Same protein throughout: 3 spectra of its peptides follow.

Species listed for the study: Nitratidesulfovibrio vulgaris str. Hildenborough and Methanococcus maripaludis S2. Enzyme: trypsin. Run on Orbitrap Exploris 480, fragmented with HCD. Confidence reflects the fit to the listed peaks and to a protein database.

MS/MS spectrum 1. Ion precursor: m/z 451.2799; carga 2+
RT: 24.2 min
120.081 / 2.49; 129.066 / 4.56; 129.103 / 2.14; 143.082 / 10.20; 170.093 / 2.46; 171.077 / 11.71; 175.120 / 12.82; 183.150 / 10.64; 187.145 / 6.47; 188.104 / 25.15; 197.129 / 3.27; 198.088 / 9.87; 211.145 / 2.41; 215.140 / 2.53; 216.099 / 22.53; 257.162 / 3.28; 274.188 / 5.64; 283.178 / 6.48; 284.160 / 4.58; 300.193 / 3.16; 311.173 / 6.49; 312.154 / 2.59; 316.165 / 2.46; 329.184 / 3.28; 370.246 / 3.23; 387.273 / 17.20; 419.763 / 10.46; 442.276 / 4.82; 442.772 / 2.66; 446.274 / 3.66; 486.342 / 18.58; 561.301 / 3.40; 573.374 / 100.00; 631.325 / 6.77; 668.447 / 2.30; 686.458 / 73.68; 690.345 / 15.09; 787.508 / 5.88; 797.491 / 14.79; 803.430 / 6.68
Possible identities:
- NTLSVLVR, 99%
Ion assignments: 573.37 = y5, 686.46 = y6, 188.10 = a2, 216.10 = b2, 486.34 = y4, 387.27 = y3, 175.12 = y1, 198.09 = b2-H2O, 311.17 = b3-H2O, 187.15 = int(TL-CO), 787.51 = y7, 274.19 = y2, 442.28 = precursor-H2O^2, 257.16 = y2-NH3, 329.18 = b3, 197.13 = int(TL-H2O), 370.25 = y3-NH3, 300.19 = int(LSV), 312.15 = b3-NH3, 215.14 = int(TL), 668.45 = y6-H2O

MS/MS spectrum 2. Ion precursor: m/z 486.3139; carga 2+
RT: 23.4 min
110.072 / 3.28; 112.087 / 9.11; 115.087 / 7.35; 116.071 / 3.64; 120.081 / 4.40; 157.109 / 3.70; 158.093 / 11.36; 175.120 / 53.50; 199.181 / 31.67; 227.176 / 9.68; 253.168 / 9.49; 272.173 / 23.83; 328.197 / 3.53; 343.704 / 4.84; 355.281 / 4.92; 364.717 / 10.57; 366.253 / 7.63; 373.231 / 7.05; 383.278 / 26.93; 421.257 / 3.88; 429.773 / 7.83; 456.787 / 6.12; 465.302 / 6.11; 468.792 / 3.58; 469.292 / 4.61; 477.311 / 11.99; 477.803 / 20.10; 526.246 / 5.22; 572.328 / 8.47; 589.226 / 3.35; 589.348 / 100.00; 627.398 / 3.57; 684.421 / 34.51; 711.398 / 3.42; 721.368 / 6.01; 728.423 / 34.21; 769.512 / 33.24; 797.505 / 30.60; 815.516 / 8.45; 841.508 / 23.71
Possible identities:
- LLRPFGIR, 99%
Ion assignments: 589.35 = y5, 175.12 = y1, 684.42 = b6, 728.42 = y6-NH3, 769.51 = a7, 199.18 = a2, 797.51 = b7, 383.28 = b3, 841.51 = y7-NH3, 477.80 = precursor-NH3^2, 477.31 = precursor-H2O^2, 158.09 = y1-NH3, 364.72 = y6-NH3^2, 227.18 = b2, 112.09 = imm(R-NH3), 429.77 = y7^2, 366.25 = b3-NH3, 373.23 = y6^2, 355.28 = a3, 120.08 = imm(F), 421.26 = y7-NH3^2, 157.11 = y1-H2O, 627.40 = b5, 328.20 = y3-NH3

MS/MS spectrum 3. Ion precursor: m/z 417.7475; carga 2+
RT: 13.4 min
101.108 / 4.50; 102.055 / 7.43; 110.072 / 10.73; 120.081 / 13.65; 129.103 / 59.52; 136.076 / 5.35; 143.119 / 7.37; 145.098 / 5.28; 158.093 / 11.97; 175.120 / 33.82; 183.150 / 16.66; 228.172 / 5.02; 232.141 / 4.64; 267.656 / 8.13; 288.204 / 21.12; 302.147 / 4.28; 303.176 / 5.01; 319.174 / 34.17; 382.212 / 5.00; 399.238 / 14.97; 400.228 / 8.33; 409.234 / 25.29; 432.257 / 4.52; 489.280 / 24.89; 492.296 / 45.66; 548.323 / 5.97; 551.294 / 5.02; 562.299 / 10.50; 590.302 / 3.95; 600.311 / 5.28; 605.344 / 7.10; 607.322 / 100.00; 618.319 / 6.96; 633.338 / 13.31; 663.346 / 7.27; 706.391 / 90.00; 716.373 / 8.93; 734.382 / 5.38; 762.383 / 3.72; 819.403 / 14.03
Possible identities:
- KVDGFIR, 99%
Ion assignments: 607.32 = y5, 706.39 = y6, 492.30 = y4, 175.12 = y1, 409.23 = precursor-NH3^2, 288.20 = y2, 120.08 = imm(F), 158.09 = y1-NH3, 228.17 = b2, 382.21 = b4-H2O, 101.11 = a1, 590.30 = y5-NH3
Probable co-eluting peptide: LREYAEGISGR, charge 3, m/z 417.56; its peaks: 232.14 = y2, 319.17 = y3, 399.24 = b3, 432.26 = y4, 489.28 = y5, 562.30 = b4, 618.32 = y6, 633.34 = b5, 762.38 = b6, 819.40 = b7

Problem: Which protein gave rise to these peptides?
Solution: Acetolactate synthase small subunit (ilvN-1, Q72EF2, Nitratidesulfovibrio vulgaris).

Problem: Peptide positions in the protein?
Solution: NTLSVLVR (3-10), KVDGFIR (130-136), LLRPFGIR (137-144).

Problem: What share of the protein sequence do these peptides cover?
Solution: 23 out of 159 residues (14%).